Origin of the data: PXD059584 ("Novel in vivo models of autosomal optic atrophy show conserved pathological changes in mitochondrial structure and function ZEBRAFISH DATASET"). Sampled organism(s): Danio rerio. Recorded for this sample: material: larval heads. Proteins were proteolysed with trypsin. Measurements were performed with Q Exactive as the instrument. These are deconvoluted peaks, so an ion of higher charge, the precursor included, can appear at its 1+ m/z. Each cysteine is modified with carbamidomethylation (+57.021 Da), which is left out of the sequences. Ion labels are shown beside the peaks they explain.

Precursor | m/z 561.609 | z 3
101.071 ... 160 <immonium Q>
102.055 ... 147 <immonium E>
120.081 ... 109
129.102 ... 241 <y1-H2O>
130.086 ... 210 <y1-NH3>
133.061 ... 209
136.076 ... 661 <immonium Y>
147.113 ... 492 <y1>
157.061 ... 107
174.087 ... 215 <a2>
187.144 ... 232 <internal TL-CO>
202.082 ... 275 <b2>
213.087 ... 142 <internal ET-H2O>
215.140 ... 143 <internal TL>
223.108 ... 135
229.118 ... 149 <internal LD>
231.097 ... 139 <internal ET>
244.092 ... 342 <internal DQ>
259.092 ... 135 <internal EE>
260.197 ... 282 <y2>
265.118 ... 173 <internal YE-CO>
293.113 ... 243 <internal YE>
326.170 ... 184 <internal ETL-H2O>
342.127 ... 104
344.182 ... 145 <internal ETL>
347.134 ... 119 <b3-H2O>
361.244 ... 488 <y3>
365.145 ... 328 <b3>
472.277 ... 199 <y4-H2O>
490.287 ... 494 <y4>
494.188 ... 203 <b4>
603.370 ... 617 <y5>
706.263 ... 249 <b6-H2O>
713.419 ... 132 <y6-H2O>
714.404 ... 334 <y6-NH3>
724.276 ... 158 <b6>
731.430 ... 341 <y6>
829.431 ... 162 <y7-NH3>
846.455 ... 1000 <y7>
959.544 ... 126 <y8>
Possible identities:
* NSYEETLDQLETLK (high)
Modified residues: none; Calculated mass: 1681.8047 Da; Bonds covered: 11 of 13; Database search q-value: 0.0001; Neutral mass: 1681.805 Da; Stretches of unproven order: N1-S2, E5-T6